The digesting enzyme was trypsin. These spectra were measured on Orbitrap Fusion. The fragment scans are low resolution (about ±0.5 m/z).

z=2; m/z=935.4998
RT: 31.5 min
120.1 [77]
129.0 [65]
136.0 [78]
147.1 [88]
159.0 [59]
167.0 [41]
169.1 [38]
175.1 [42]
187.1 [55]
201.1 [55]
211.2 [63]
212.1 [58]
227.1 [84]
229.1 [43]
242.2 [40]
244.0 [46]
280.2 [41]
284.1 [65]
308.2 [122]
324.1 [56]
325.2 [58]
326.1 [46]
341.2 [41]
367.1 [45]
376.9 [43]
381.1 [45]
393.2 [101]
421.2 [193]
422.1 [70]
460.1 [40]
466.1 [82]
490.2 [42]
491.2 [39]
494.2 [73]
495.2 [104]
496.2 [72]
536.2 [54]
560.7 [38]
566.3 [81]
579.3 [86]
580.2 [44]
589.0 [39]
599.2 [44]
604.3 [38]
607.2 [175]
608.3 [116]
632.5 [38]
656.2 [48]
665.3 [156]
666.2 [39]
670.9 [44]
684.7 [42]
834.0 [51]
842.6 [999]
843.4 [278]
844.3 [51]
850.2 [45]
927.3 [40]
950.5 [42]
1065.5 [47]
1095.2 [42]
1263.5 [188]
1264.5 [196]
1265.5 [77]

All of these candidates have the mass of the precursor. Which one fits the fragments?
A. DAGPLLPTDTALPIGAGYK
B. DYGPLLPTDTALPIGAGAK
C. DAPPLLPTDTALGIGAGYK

Option C, DAPPLLPTDTALGIGAGYK. Totals of matched b and y ions: 10 for A, 1 for B and 15 for C.

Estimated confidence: 99%
Peak labels: 129.0 = y1-H2O | 136.0 = imm(Y) | 147.1 = y1 | 159.0 = a2 | 169.1 = b2-H2O | 187.1 = b2 | 284.1 = b3 | 367.1 = y3 | 381.1 = b4 | 421.2 = y4-NH3 | 422.1 = y4-NH3 isotope | 466.1 = a5 | 494.2 = b5 | 495.2 = y5 | 579.3 = a6 | 607.2 = b6 | 608.3 = y6 | 665.3 = y7 | 666.2 = y7 isotope | 842.6 = y17++ | 950.5 = y10 | 1065.5 = y11 | 1263.5 = y13